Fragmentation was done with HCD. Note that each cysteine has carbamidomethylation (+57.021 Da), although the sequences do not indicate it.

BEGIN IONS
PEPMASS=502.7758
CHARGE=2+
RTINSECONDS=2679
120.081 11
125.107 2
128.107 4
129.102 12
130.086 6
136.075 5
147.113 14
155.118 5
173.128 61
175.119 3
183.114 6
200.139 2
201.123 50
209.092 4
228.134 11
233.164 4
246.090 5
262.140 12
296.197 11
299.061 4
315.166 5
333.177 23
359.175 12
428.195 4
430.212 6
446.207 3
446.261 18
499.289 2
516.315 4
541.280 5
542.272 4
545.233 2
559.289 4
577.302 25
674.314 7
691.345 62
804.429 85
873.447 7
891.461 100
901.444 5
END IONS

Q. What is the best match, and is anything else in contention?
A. ISINMLADK (prob. 0.99)

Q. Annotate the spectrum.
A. 129.102 -> y1-H2O | 130.086 -> y1-NH3 | 147.113 -> y1 | 173.128 -> a2 | 183.114 -> b2-H2O | 200.139 -> int IN-CO | 201.123 -> b2 | 228.134 -> int IN | 246.090 -> int NM | 262.140 -> y2 | 296.197 -> b3-H2O | 315.166 -> y3-H2O | 333.177 -> y3 | 359.175 -> int INM | 430.212 -> int NMLA | 446.207 -> int SINM | 446.261 -> y4 | 541.280 -> b5-H2O | 559.289 -> b5 | 577.302 -> y5 | 674.314 -> y6-NH3 | 691.345 -> y6 | 804.429 -> y7 | 873.447 -> y8-H2O | 891.461 -> y8

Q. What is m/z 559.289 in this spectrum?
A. The peak at m/z 559.289 is b5: the first 5 residues (ISINM), charge 1+.

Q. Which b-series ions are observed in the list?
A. b2 and b5.